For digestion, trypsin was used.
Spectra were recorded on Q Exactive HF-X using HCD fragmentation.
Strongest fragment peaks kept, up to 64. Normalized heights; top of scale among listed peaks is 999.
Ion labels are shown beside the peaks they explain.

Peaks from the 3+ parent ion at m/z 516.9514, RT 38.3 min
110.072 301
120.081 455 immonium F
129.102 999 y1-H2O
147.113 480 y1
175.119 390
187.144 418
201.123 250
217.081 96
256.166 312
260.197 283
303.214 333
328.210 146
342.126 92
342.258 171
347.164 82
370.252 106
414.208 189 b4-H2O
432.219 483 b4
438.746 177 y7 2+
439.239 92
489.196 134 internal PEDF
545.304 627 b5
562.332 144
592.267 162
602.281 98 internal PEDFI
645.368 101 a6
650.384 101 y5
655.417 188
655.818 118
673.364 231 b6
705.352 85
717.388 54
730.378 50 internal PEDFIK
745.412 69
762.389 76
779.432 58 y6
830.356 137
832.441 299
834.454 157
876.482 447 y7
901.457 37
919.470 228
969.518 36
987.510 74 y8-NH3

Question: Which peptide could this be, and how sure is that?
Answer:
1. RSTSLQPEDFIKK	secure

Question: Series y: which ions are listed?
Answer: y1, y5, y6 and y7.

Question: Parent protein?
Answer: Breast cancer type 1 susceptibility protein homolog (Brca1, P48754), residues 501 to 513.

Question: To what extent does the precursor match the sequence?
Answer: m/z calculated: 516.9509. Resulting error: +1.0 ppm.